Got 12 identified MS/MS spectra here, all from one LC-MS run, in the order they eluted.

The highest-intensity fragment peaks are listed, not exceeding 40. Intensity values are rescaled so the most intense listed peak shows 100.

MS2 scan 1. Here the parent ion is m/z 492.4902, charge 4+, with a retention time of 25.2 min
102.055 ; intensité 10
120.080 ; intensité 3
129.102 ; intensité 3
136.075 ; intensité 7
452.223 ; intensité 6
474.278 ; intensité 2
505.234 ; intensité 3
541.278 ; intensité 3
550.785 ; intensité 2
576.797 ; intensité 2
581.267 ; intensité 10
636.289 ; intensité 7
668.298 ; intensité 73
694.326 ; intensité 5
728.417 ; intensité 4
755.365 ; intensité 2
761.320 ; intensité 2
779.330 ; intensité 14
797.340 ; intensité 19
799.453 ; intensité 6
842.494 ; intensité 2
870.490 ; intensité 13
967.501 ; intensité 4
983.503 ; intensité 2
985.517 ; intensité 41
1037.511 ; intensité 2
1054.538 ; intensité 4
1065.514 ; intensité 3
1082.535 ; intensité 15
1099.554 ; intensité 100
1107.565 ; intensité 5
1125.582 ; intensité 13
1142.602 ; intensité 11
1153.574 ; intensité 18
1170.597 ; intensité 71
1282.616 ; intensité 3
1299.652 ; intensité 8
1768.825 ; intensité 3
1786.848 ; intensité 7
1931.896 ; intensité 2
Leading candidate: KRKWEAADNAESERNY
P(correct): 99%
Other possibilities: none found
Modified residues: none
Elemental formula: C83H127N27O29
Measured neutral mass: 1965.932 Da
Peak labels:
E immonium 102.06
Y immonium 136.08
y3 452.22
b9-H2O++ 541.28
b10-H2O++ 576.80
y4 581.27
y5 668.30
b5 728.42
y6-H2O 779.33
y6 797.34
b6 799.45
a7 842.49
b7 870.49
b8-H2O 967.50
b8 985.52
b9-NH3 1082.54
b9 1099.55
a10 1142.60
b10-NH3 1153.57
b10 1170.60
b11-NH3 1282.62
b15-NH3 1768.83

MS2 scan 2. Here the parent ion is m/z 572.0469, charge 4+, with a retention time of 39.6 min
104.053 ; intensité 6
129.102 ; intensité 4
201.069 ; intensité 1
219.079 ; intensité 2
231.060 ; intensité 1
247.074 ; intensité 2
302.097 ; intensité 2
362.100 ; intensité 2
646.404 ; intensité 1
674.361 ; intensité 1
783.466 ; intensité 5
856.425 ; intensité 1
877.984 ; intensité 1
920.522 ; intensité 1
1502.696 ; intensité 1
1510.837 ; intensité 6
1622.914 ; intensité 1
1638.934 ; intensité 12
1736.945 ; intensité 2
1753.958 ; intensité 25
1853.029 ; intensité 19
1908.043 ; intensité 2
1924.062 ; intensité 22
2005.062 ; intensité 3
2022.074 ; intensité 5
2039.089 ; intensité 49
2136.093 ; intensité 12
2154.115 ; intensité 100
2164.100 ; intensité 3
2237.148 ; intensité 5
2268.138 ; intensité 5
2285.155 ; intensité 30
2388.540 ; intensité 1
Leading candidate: MDDAVDKTVRSFHHLRKVM
P(correct): 99%
Other possibilities: none found
Modified residues: none
Elemental formula: C98H161N31O28S2
Measured neutral mass: 2284.158 Da
Peak labels:
M immonium 104.05
a2 219.08
internal-DD 231.06
b2 247.07
internal-DDA 302.10
b3 362.10
y5 646.40
y6 783.47
y7 920.52
b13 1502.70
y12 1510.84
y13 1638.93
y14-NH3 1736.95
y14 1753.96
y15 1853.03
y16 1924.06
y17-NH3 2022.07
y17 2039.09
b18 2136.09
y18 2154.12
parent 2285.16

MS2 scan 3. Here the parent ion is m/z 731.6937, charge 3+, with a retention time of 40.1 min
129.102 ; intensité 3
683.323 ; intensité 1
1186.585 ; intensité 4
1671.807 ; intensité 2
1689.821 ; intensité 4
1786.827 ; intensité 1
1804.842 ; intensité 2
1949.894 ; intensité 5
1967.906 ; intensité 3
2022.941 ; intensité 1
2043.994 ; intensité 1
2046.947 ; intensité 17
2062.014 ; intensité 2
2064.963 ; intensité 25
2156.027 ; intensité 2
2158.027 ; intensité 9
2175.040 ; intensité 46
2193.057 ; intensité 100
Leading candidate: KPYDFIQDRNRRYYAGM
P(correct): 90%
Other possibilities: none found
Modified residues: none
Elemental formula: C98H145N29O27S
Measured neutral mass: 2192.059 Da
Peak labels:
y9 1186.59
y13-H2O 1671.81
y13 1689.82
y14-H2O 1786.83
y14 1804.84
y15-H2O 1949.89
y15 1967.91
b16 2043.99
y16-H2O 2046.95
y16 2064.96
parent 2193.06

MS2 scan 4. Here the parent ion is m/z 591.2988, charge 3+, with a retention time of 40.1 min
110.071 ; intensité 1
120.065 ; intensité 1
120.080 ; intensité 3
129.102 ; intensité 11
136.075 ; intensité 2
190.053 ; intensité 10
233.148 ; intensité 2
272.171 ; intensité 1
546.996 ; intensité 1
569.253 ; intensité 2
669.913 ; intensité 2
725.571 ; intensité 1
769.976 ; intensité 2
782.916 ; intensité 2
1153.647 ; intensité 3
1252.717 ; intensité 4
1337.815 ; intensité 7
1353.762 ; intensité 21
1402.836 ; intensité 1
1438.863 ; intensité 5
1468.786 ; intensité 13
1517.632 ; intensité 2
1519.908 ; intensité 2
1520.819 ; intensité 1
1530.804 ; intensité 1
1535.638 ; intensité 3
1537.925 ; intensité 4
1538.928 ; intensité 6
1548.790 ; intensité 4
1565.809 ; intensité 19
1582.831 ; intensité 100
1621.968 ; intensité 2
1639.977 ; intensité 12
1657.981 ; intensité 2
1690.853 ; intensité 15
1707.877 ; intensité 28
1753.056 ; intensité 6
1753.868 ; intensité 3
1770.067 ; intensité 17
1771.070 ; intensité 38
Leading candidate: (ac)-M(ox)NDTVTIRTRKFMT
P(correct): 90%
Other possibilities: none found
Modified residues: acetylation on the N-terminus and oxidation on M1
Elemental formula: C74H126N22O24S2
Measured neutral mass: 1770.875 Da
Peak labels:
y1 120.07
F immonium 120.08
b1 190.05
y13-H2O++ 782.92
y9 1153.65
y10 1252.72
y11 1353.76
y12 1468.79
y13-NH3 1565.81
y13 1582.83

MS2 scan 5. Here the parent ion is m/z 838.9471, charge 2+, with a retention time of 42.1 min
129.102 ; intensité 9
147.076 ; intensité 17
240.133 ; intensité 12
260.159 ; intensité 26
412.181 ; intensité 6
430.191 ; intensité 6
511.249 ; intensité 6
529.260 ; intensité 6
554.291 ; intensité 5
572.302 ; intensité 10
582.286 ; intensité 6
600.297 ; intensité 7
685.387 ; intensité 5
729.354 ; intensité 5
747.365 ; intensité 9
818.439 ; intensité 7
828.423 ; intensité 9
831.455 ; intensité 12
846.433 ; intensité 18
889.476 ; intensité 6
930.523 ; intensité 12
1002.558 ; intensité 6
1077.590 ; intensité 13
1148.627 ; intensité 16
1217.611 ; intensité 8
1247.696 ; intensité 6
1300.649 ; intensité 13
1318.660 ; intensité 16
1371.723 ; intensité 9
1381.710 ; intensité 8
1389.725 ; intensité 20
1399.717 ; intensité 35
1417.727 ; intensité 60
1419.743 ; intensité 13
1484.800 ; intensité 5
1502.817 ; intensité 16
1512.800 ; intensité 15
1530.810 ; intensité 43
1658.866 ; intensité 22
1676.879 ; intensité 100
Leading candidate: EKGDVAFVKDQTVIQ
P(correct): 99%
Other possibilities: none found
Modified residues: none
Elemental formula: C74H121N19O25
Measured neutral mass: 1675.880 Da
Peak labels:
y1 147.08
b2-H2O 240.13
y2 260.16
b4-H2O 412.18
b4 430.19
b5-H2O 511.25
b5 529.26
a6 572.30
b6-H2O 582.29
b6 600.30
b7-H2O 729.35
b7 747.37
a8 818.44
b8-H2O 828.42
y7 831.46
b8 846.43
y8 930.52
y9 1077.59
y10 1148.63
b11 1217.61
y11 1247.70
b12-H2O 1300.65
b12 1318.66
a13 1389.73
b13-H2O 1399.72
b13 1417.73
y13 1419.74
a14 1502.82
b14-H2O 1512.80
b14 1530.81
parent 1676.88

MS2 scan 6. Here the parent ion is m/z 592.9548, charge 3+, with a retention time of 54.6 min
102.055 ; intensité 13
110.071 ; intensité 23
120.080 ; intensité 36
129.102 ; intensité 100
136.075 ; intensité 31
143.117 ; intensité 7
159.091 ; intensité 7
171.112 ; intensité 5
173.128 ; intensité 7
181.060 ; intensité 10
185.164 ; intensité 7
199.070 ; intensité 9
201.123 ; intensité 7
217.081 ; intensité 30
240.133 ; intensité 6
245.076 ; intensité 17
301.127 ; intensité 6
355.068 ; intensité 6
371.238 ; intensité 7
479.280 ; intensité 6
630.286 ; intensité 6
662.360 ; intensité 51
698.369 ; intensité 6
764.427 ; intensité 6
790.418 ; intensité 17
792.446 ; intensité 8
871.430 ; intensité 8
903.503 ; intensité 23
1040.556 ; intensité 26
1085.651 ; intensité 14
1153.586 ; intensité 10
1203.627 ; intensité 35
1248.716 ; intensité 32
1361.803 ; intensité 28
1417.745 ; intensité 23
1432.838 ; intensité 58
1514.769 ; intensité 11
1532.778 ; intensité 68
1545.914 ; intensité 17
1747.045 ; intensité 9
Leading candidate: DEDTIYHLQPSGRFV
P(correct): 99%
Other possibilities: none found
Modified residues: none
Elemental formula: C79H117N21O26
Measured neutral mass: 1775.843 Da
Peak labels:
E immonium 102.06
H immonium 110.07
F immonium 120.08
Y immonium 136.08
a2 217.08
b2 245.08
internal-YH 301.13
y6 662.36
y7 790.42
y8 903.50
y9 1040.56
y10 1203.63
y12 1417.75
y13-H2O 1514.77
y13 1532.78

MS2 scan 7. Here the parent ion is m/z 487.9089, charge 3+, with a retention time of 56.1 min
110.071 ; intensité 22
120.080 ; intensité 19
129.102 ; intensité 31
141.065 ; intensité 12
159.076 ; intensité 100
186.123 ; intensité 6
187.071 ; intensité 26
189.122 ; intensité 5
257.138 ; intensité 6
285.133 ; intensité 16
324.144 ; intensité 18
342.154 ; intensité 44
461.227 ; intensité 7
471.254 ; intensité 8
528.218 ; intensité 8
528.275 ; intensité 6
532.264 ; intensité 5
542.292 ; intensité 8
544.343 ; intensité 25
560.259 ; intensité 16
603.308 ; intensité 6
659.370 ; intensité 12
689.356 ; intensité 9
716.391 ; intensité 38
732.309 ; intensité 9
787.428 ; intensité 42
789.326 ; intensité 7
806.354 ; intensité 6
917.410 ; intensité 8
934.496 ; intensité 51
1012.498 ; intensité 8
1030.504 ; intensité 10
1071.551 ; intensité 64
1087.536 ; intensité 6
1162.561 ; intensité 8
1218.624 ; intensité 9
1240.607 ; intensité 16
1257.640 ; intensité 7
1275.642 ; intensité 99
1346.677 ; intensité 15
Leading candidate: DAGFHFAGDGKLGGI
P(correct): 99%
Other possibilities: none found
Modified residues: none
Elemental formula: C66H96N18O20
Measured neutral mass: 1460.705 Da
Peak labels:
H immonium 110.07
F immonium 120.08
a2 159.08
internal-GK 186.12
b2 187.07
y2 189.12
internal-FH-CO 257.14
internal-FH 285.13
internal-GFH 342.15
b5 528.22
y6 544.34
y7 659.37
y8 716.39
y9 787.43
y10 934.50
y11 1071.55
y12 1218.62
y13-H2O 1257.64
y13 1275.64
y14 1346.68

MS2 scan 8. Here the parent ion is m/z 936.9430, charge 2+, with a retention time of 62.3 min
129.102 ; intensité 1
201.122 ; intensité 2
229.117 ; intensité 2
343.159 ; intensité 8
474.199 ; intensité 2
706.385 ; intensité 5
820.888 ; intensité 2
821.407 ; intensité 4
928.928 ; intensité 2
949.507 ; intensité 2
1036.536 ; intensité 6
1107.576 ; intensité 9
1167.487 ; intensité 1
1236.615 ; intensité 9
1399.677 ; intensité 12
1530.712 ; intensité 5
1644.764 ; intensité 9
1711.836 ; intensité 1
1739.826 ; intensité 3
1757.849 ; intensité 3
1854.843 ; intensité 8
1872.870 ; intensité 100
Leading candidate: DLNMYEASKDGLFRVD
P(correct): 99%
Other possibilities: none found
Modified residues: none
Elemental formula: C81H125N21O28S
Measured neutral mass: 1871.871 Da
Peak labels:
a2 201.12
b2 229.12
b3 343.16
b4 474.20
y6 706.39
b14++ 820.89
y7 821.41
y8 949.51
y9 1036.54
y10 1107.58
b10 1167.49
y11 1236.62
y12 1399.68
y13 1530.71
y14 1644.76
a15 1711.84
b15 1739.83
y15 1757.85
parent 1872.87

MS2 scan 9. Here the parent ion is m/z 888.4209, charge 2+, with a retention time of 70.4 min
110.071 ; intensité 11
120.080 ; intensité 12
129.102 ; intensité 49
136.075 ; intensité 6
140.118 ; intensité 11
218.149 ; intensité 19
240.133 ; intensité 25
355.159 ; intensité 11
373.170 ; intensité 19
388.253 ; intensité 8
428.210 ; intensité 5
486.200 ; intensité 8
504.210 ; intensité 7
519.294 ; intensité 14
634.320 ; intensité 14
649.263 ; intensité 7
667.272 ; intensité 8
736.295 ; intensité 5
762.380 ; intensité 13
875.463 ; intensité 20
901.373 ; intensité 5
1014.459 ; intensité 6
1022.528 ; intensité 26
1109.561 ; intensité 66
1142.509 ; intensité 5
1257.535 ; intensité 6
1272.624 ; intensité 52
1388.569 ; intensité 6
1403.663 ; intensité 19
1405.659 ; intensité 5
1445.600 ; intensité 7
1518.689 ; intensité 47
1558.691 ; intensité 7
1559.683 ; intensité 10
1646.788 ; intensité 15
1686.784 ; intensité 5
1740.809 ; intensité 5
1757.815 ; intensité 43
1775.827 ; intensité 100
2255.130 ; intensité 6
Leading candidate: EKDMYSFLQDMGLKA
P(correct): 99%
Other possibilities: none found
Modified residues: none
Elemental formula: C78H122N18O25S2
Measured neutral mass: 1774.827 Da
Peak labels:
F immonium 120.08
Y immonium 136.08
y2 218.15
b2-H2O 240.13
b3-H2O 355.16
b3 373.17
y4 388.25
b4-H2O 486.20
b4 504.21
y5 519.29
y6 634.32
b5-H2O 649.26
b5 667.27
b6-H2O 736.30
y7 762.38
y8 875.46
b7 901.37
b8 1014.46
y9 1022.53
y10 1109.56
b9 1142.51
b10 1257.54
y11 1272.62
b11 1388.57
y12 1403.66
b12 1445.60
y13 1518.69
b13 1558.69
b13 M+1 1559.68
y14 1646.79
b14 1686.78
parent 1775.83

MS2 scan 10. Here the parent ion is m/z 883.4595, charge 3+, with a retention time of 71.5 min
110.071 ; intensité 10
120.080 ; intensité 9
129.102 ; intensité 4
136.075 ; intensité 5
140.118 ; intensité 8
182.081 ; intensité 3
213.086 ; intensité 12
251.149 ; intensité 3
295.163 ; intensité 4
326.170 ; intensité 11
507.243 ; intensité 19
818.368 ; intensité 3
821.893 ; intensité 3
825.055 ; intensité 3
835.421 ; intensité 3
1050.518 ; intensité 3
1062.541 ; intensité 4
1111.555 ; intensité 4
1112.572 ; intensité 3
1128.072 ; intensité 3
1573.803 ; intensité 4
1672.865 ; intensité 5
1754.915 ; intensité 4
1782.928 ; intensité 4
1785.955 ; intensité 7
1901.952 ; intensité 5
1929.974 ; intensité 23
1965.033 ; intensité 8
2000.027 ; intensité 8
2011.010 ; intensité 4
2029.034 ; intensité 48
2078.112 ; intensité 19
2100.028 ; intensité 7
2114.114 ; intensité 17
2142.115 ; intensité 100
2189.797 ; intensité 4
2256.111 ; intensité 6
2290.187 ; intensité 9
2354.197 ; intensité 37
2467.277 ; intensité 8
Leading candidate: GPTTPEADKIFLERNIM(ox)VIPDLY
P(correct): 90%
Other possibilities: none found
Modified residues: oxidation on M17
Elemental formula: C120H190N28O37S
Measured neutral mass: 2647.357 Da
Peak labels:
F immonium 120.08
Y immonium 136.08
y1 182.08
internal-PD 213.09
y2 295.16
internal-IPD 326.17
y4 507.24
b15++ 835.42
b16 1782.93
b17 1929.97
b18-CH4SO 1965.03
b18-H2O 2011.01
b18 2029.03
b19-CH4SO 2078.11
a19 2114.11
b19 2142.12
b21-CH4SO 2290.19
b21 2354.20
b22 2467.28

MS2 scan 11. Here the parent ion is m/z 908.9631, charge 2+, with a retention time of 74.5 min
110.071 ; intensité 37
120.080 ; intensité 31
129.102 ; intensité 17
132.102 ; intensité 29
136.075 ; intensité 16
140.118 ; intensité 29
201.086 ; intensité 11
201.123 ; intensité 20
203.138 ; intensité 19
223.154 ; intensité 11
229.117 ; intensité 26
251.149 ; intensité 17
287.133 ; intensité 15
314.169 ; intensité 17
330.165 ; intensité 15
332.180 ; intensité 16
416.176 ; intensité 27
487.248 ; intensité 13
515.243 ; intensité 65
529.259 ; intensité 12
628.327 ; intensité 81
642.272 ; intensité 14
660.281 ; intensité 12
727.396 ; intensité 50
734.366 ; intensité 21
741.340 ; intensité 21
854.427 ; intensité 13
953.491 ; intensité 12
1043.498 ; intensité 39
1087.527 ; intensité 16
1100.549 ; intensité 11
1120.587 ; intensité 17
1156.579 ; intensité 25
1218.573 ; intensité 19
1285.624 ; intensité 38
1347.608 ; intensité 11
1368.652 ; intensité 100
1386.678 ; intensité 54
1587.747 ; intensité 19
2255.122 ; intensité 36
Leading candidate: TGQEVIVNSDLETVEAL
P(correct): 99%
Other possibilities: none found
Modified residues: none
Elemental formula: C77H129N19O31
Measured neutral mass: 1815.912 Da
Peak labels:
y1 132.10
internal-EA 201.09
internal-TV 201.12
y2 203.14
internal-EV 229.12
b3 287.13
y3-H2O 314.17
internal-ETV 330.17
y3 332.18
b4 416.18
a5 487.25
b5 515.24
b6 628.33
b7 727.40
b10 1043.50
b11 1156.58
b12 1285.62
b13-H2O 1368.65
b13 1386.68

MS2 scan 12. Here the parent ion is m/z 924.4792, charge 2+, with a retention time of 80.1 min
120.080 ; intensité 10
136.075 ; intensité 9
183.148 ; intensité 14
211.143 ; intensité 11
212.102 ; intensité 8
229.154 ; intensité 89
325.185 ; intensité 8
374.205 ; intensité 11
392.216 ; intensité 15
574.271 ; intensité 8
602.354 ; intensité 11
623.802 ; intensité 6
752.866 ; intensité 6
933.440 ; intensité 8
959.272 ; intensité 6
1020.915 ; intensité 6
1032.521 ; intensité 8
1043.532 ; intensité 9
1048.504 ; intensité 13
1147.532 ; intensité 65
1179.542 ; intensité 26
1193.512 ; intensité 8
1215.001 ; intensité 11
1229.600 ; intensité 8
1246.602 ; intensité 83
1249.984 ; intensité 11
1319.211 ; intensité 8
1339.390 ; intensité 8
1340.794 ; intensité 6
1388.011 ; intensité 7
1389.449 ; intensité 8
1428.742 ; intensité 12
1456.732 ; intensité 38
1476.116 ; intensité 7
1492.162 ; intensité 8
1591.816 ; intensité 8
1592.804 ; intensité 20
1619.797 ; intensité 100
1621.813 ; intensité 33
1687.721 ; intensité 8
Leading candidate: TRDDFLGQVDVPLYPL
P(correct): 90%
Other possibilities: none found
Modified residues: none
Elemental formula: C85H130N20O26
Measured neutral mass: 1846.944 Da
Peak labels:
F immonium 120.08
Y immonium 136.08
y2-H2O 211.14
y2 229.15
y3-H2O 374.21
y3 392.22
b10++ 574.27
y5 602.35
b11++ 623.80
b8 933.44
b10 1147.53
b11 1246.60
a13 1428.74
b13 1456.73
b14 1619.80

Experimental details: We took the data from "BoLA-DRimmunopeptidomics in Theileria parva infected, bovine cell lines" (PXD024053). The sample originates from Bos taurus. The workflow contained no protease digestion step.